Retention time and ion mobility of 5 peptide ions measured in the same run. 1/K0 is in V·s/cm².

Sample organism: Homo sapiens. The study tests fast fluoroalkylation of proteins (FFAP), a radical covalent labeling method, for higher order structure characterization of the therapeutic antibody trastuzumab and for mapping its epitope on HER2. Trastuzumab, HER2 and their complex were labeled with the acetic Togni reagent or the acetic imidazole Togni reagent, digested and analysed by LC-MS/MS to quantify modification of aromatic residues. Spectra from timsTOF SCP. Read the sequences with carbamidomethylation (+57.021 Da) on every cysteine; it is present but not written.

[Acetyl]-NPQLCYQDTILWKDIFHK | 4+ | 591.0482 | 33.1 min | 0.854
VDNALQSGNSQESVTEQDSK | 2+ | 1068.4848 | 16.6 min | 1.161
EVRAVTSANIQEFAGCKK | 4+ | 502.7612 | 20.2 min | 0.828
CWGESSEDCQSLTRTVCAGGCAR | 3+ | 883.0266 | 21.4 min | 0.953
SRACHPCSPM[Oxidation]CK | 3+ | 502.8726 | 13.0 min | 0.809